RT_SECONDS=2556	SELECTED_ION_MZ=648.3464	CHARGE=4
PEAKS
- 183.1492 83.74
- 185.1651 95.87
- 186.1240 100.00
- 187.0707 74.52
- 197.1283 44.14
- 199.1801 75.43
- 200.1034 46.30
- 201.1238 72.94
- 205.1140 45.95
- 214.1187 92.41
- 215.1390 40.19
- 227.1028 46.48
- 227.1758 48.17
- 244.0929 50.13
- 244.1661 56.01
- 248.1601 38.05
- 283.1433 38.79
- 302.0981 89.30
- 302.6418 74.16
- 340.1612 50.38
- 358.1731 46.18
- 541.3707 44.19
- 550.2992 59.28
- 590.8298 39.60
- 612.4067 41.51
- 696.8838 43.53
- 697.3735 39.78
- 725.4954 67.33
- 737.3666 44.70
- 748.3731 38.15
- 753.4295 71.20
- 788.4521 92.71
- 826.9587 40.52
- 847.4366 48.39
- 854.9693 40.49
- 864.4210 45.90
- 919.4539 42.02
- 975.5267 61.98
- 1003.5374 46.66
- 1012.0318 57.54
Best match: QAGTPLADQTDIYLKKVEEELTK (confidence 0.90)
Modified residues: none | Formula: C114H188N28O40 | Precursor mass error: +1.1 ppm | Intensity explained: 25% | Cleavages seen: 8 of 22
Ion assignments: 200.1034 b2; 248.1601 y2; 340.1612 b4-H2O; 358.1731 b4; 550.2992 b6-H2O; 748.3731 y6; 847.4366 y7; 854.9693 y14²⁺; 864.4210 b9-H2O; 975.5267 y8; 1003.5374 y17-NH3²⁺; 1012.0318 y17²⁺

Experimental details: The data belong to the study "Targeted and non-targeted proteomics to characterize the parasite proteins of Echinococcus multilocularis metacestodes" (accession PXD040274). organism=Echinococcus multilocularis. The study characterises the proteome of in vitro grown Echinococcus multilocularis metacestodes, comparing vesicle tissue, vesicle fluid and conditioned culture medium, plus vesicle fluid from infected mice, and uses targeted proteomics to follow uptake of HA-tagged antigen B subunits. Conditions of this sample: material: metacestode vesicle tissue; method: nanoLC C18, Q Exactive, data-dependent label-free. The proteins had been digested by trypsin. Peptides were fragmented with HCD.